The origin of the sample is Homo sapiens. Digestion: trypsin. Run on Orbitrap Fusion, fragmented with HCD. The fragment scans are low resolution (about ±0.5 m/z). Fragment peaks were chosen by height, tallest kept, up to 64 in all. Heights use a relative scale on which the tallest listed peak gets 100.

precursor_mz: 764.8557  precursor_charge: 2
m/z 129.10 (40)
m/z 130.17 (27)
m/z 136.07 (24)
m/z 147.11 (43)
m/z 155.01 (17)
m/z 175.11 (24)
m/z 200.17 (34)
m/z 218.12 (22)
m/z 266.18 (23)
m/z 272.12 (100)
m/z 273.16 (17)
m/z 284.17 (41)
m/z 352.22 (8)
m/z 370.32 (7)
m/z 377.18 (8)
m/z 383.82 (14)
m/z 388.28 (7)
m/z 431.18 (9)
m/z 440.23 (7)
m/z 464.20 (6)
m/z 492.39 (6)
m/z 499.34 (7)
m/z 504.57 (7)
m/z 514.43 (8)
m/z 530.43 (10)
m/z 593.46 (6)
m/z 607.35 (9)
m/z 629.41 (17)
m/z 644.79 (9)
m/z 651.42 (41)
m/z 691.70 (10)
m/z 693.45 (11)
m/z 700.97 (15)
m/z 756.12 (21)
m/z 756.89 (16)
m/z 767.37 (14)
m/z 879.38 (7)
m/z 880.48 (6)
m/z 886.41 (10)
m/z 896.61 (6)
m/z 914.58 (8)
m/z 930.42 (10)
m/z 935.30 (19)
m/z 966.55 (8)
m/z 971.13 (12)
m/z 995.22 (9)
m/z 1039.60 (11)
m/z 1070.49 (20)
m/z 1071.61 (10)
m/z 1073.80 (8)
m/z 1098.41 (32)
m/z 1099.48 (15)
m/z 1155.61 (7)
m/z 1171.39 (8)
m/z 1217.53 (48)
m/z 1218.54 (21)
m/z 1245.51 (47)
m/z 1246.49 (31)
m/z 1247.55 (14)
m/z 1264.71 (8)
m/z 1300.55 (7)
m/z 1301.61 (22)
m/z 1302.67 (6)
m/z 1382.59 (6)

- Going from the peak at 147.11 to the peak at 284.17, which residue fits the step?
  The match is histidine (H): gap 137.06, residue mass 137.06.

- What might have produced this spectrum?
  MGFRDEAAGYFHK (confidence 0.99)

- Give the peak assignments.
  129.10 is y1-H2O, 136.07 is Y immonium, 147.11 is y1, 266.18 is y2-H2O, 284.17 is y2, 431.18 is y3, 464.20 is a4, 492.39 is b4, 607.35 is b5, 651.42 is y5, 756.12 is parent-H2O++, 935.30 is b9, 1070.49 is a10, 1098.41 is b10, 1099.48 is b10 iso1, 1217.53 is a11, 1245.51 is b11, 1246.49 is b11 iso1, 1382.59 is b12